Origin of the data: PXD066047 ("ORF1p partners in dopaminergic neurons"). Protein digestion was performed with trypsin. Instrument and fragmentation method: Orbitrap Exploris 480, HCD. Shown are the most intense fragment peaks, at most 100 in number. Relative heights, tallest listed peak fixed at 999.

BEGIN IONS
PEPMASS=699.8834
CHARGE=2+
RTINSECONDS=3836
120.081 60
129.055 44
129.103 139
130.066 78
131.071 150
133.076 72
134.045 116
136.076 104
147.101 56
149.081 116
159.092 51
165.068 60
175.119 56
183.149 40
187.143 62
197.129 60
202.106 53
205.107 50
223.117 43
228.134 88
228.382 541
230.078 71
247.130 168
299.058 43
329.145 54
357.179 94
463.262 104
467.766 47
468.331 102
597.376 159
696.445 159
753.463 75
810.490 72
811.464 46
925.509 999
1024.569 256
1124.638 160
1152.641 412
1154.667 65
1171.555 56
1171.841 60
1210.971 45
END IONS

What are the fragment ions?
y1 +D (134.045) | y2 +L (247.130) | b4 (468.331) | b5 +E (597.376) | b6 +V (696.445) | b7 +G (753.463) | b8 +G (810.490) | b9 +D (925.509) | b9²⁺ (463.262) | b10 +V (1024.569) | b11 +Q (1152.641) | y3-H2O (357.179) | int VQ (228.134) | int GGD (230.078) | int VGGD (329.145)

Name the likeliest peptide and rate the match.
1. VRLVEVGGDVQLD	99%

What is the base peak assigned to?
Peak at m/z 925.509, assigned b9: the first 9 residues (VRLVEVGGD), charge 1+.

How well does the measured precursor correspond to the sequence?
The expected m/z is 699.8830, making the error +0.6 ppm.

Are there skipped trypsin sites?
The missed-cleavage count is 1, with no cut after R2.